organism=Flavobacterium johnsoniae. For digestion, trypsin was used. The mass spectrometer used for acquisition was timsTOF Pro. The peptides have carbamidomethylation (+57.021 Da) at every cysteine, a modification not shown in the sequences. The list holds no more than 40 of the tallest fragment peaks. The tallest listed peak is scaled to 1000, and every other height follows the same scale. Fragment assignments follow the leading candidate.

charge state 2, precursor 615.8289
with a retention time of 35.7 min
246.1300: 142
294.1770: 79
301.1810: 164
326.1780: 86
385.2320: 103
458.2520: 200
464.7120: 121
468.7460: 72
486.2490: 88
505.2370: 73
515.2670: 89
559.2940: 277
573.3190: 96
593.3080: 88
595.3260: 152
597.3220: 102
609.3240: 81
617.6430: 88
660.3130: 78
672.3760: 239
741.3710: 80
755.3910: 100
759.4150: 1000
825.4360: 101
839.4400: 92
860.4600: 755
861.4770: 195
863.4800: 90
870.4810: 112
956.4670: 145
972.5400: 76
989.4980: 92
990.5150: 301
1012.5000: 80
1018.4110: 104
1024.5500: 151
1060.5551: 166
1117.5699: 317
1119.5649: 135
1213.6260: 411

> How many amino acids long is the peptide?
Residues: 11.

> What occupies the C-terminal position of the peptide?
Arginine, R.

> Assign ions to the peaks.
y(3) (458.2520) | y(8)-H2O^2 (486.2490) | y(4) (559.2940) | y(5) (672.3760) | b(8)-H2O (755.3910) | y(6) (759.4150) | y(7) (860.4600) | y(8) (989.4980) | y(9) (1060.5551) | y(10) (1117.5699)

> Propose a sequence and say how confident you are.
LGAETSLTWPR (prob. 0.99)

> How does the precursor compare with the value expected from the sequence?
The calculated m/z equals 615.8275; accordingly, the error equals +2.3 ppm.

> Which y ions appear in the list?
y3, y4, y5, y6, y7, y8, y9 and y10.